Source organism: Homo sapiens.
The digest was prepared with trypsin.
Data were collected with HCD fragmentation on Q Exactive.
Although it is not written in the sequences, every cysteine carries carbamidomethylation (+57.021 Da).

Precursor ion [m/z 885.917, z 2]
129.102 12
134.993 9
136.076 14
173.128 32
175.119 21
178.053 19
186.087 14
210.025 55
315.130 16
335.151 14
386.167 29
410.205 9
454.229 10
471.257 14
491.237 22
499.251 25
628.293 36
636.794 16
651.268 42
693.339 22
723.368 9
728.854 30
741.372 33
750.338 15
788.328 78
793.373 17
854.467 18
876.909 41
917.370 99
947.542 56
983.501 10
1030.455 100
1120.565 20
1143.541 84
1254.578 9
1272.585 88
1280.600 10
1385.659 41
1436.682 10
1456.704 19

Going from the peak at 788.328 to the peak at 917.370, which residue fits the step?
The distance between the peaks is 129.042, which fits the residue mass of glutamate (E), 129.043.

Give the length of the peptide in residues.
16 residues long.

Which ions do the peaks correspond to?
- 175.12: y1+
- 335.15: y2+
- 491.24: y4+
- 651.27: y5+
- 788.33: y6+
- 917.37: y7+
- 1030.46: y8+
- 1143.54: y9+
- 1272.59: y10+
- 636.79: y10++
- 1385.66: y11+
- 693.34: y11++
- 1456.70: y12+
- 728.85: y12++
- 793.37: y13++
- 186.09: b3+
- 315.13: b4+
- 386.17: b5+
- 499.25: b6+
- 628.29: b7+
- 741.37: b8+
- 854.47: b9+
- 983.50: b10+
- 1120.57: b11+
- 1280.60: b12+
- 1436.68: b14+
- 1254.58: y10-H2O+
- 723.37: b8-H2O+
- 471.26: a6+
- 876.91: precursor-H2O++

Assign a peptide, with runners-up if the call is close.
GGAEALELLEHCGVCR (prob. 99%)

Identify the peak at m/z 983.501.
m/z 983.501 is due to b10+, that is, the first 10 residues (GGAEALELLE), charge 1+.

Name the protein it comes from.
Transcription intermediary factor 1-beta (TRIM28, Q13263), residues 54 to 69.

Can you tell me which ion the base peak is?
Ion y8+ is the peak at m/z 1030.455: the last 8 residues (LEHCGVCR), charge 1+.